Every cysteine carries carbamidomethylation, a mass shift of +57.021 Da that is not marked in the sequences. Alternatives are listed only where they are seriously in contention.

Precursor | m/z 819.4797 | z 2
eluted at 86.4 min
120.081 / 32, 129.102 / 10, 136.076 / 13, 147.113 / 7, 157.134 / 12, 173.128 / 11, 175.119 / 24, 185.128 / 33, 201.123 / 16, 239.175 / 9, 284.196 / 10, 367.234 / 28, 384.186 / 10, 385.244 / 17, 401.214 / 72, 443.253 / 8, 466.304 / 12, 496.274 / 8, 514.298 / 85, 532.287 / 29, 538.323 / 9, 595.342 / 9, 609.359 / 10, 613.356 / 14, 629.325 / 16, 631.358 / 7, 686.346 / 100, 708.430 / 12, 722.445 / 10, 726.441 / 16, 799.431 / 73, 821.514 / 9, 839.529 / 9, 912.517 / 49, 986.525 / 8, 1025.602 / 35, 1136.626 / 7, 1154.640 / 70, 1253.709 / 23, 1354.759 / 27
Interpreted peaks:
175.119: y1
401.214: y3
514.298: y4
629.325: y5
686.346: y6
799.431: y7
912.517: y8
1025.602: y9
1154.640: y10
1253.709: y11
1354.759: y12
185.128: b2
284.196: b3
385.244: b4
613.356: b6
726.441: b7
839.529: b8
384.186: y3-NH3
1136.626: y10-H2O
367.234: b4-H2O
466.304: b5-H2O
595.342: b6-H2O
708.430: b7-H2O
821.514: b8-H2O
157.134: a2
173.128: int. VT-CO
201.123: int. VT
443.253: int. TVEL
Matches: {"LAVTVELLLGDIPER": 0.99}
Modifications: none
Cleavages seen: 12 of 14
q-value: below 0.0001
Order taken from the database: L1-A2, P13-E14

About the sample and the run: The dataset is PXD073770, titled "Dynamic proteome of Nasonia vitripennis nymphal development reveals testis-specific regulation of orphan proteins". In terms of species, the sample is from Nasonia vitripennis. Peptides were generated by digestion with trypsin. Measurements were performed with Q Exactive HF as the instrument.